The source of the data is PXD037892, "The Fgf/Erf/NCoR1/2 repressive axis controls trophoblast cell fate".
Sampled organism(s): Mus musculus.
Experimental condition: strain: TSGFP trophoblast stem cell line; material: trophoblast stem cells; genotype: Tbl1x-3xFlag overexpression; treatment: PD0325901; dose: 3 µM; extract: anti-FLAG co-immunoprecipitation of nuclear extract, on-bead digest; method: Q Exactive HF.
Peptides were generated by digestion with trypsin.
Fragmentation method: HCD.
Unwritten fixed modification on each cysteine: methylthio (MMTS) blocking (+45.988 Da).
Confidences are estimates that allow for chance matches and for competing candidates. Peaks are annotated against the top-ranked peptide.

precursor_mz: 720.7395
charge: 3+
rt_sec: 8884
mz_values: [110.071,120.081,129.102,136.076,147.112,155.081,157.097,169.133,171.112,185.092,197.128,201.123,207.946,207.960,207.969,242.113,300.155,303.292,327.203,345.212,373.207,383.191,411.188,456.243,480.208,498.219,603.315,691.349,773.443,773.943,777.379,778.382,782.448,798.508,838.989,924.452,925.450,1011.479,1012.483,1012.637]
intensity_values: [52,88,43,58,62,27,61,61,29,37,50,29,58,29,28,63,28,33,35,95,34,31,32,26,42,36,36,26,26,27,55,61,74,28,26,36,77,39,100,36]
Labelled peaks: y1 = 147.112, y3 = 345.212, y7 = 798.508, y9 = 1012.637, y14++ = 782.448, y15++ = 838.989, b2 = 185.092, b3 = 242.113, y1-H2O = 129.102, y3-H2O = 327.203, y4-NH3 = 456.243, y14-H2O++ = 773.443, a2 = 157.097, int. GLE = 300.155, immonium H = 110.071, y14-H2O++ iso1 = 773.943
Sequences that fit:
- SPGLELPVMSHTILLVQPTK: 90%
Chemical formula: C98H166N24O28S
Theoretical neutral mass: 2159.2024 Da
Precursor error: -2.7 ppm
Matched intensity: 40%
Bond coverage: 8 of 19
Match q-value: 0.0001
Order not shown by the fragments: S1-P2, L4-E5, P7-H11, T12-I13, L14-Q17, P18-T19